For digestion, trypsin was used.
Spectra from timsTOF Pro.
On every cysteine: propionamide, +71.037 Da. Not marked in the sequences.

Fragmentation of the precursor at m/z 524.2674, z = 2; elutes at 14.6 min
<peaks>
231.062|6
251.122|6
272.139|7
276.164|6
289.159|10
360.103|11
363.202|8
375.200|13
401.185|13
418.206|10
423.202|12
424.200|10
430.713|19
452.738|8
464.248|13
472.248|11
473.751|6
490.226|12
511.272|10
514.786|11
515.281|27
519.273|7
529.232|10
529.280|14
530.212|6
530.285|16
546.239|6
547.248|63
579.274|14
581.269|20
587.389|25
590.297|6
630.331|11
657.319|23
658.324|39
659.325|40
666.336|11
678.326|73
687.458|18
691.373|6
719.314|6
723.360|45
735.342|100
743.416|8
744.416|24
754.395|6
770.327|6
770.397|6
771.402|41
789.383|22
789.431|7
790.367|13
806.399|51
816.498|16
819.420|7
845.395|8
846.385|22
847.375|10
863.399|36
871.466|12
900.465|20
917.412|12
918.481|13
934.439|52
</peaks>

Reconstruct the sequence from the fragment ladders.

In neutral form, the 2+ precursor at m/z 524.2674 has a mass of 1046.520 Da.

Reading the y ions from the C-terminus, with water plus a proton (19.018) as the start:
y2 289.159: +270.141 = a gap (could be N + R, in either order)
y3 418.206: +129.047 = E
y4 581.269: +163.063 = Y
y5 678.326: +97.057 = P
y6 735.342: +57.016 = G
y7 863.399: +128.057 = Q
y8 934.439: +71.040 = A
From the last y ion up to MH+: 113.09 = L/I

So far the sequence reads LAQGPYE{270.141}, with masses in place of the unread parts. Mass does not tell L from I, so L stands for either.

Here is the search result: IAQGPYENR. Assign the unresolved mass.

NR weighs 270.144, for the gap of 270.141.
The peptide's calculated mass is 1046.515 Da.

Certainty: 99%
Interpreted peaks: {"y_2-NH3": 272.14, "y_2": 289.16, "y_3-NH3": 401.19, "y_3": 418.21, "y_7-H2O++": 423.20, "y_4": 581.27, "b_6": 630.33, "y_5": 678.33, "y_6": 735.34, "y_7-H2O": 845.40, "y_7-NH3": 846.39, "y_7": 863.40, "y_8-NH3": 917.41, "y_8": 934.44}